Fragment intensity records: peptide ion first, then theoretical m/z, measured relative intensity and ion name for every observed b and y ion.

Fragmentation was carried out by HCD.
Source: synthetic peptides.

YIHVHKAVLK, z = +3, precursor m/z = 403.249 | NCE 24
147.113 160 [y1], 260.197 60 [y2], 277.155 90 [b2], 279.702 50 [y5++], 325.674 30 [b5++], 348.232 50 [y6++],
359.265 20 [y3], 389.722 70 [b6++], 397.766 100 [y7++], 414.214 70 [b3], 425.240 10 [b7++], 430.302 100 [y4],
466.295 999 [y8++], 474.774 40 [b8++], 513.282 30 [b4], 522.837 310 [y9++], 531.316 90 [b9++], 558.397 60 [y5],
695.456 130 [y6], 794.525 70 [y7]

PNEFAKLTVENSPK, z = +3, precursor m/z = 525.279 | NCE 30
147.113 250 [y1], 212.103 430 [b2], 244.166 460 [y2], 331.198 130 [y3], 337.179 40 [y6++], 341.146 320 [b3],
344.177 40 [b6++], 387.703 40 [y7++], 400.719 200 [b7++], 444.245 60 [y8++], 445.241 180 [y4], 451.243 70 [b8++],
488.214 210 [b4], 508.293 140 [y9++], 543.811 150 [y10++], 559.251 260 [b5], 574.283 500 [y5], 617.346 280 [y11++],
622.320 60 [b11++], 665.836 30 [b12++], 673.352 759 [y6], 681.867 529 [y12++], 687.346 220 [b6], 714.362 100 [b13++],
738.888 999 [y13++], 774.399 909 [y7], 800.430 50 [b7], 887.483 440 [y8], 901.478 30 [b8], 1015.578 70 [y9],
1086.615 60 [y10], 1233.684 30 [y11]

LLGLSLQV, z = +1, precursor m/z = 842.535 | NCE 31
227.175 380 [b2], 246.145 539 [y2], 284.197 999 [b3], 359.229 100 [y3], 397.281 160 [b4], 446.261 80 [y4],
484.313 629 [b5], 597.397 210 [b6], 616.366 60 [y6], 725.456 170 [b7]

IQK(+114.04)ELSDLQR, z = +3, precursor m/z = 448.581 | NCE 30
175.119 280 [y1], 208.634 10 [y3++], 242.150 200 [b2], 242.648 10 [b3++], 266.148 10 [y4++], 303.178 280 [y2],
307.169 20 [b4++], 309.664 20 [y5++], 416.262 559 [y3], 484.288 40 [b3], 531.289 629 [y4], 551.796 130 [y8++],
613.330 140 [b4], 615.826 30 [y9++], 618.321 999 [y5], 731.405 340 [y6], 860.447 190 [y7]

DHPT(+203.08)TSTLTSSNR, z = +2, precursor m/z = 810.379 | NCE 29
253.093 999 [b2], 564.274 40 [y5], 677.358 20 [y6], 752.866 10 [y12++], 778.405 20 [y7], 865.437 60 [y8],
966.485 70 [y9], 1367.665 220 [y11]

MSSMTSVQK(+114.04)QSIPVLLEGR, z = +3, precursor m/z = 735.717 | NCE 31
175.119 20 [y1], 219.080 60 [b2], 232.140 50 [y2], 306.112 50 [b3], 361.183 40 [y3], 392.240 150 [y7++],
474.267 90 [y4], 538.200 20 [b5], 587.351 140 [y5], 611.781 10 [b10++], 677.396 10 [y11++], 686.420 50 [y6],
724.300 10 [b7], 741.425 20 [y12++], 783.472 999 [y7], 834.476 10 [y14++], 852.359 10 [b8], 884.999 10 [y15++],
896.556 50 [y8], 950.520 10 [y16++], 983.588 100 [y9], 1037.552 20 [y18++], 1111.647 50 [y10], 1353.785 20 [y11]

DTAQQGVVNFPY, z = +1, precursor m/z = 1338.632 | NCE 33
217.082 130 [b2], 279.134 999 [y2], 288.119 150 [b3], 416.178 400 [b4], 426.202 330 [y3], 544.236 330 [b5],
601.258 579 [b6], 700.326 659 [b7], 799.394 410 [b8], 1060.506 380 [b10]

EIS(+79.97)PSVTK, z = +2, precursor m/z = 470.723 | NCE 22
147.113 450 [y1], 243.134 200 [b2], 248.160 999 [y2], 266.160 50 [y5++], 347.229 190 [y3], 349.660 80 [y6++],
406.202 110 [y7++], 410.132 80 [b3], 434.261 320 [y4], 531.314 879 [y5], 698.312 749 [y6]

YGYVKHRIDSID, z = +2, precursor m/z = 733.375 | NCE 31
221.092 160 [b2], 384.155 599 [b3], 492.267 90 [y8++], 541.801 130 [y9++], 566.799 370 [b9++], 610.315 230 [b10++],
623.333 190 [y10++], 651.844 220 [y11++], 666.857 400 [b11++], 718.373 280 [y6], 855.432 999 [y7], 904.479 110 [b7],
983.527 809 [y8], 1082.595 280 [y9], 1245.659 100 [y10]

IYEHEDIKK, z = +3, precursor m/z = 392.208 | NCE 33
147.113 999 [y1], 194.650 50 [y3++], 275.208 470 [y2], 277.155 30 [b2], 385.214 889 [y6++], 388.292 380 [y3],
449.735 140 [y7++], 503.319 240 [y4], 531.267 370 [y8++], 543.256 20 [b4], 632.361 440 [y5], 769.420 529 [y6],
787.326 290 [b6], 898.463 120 [y7]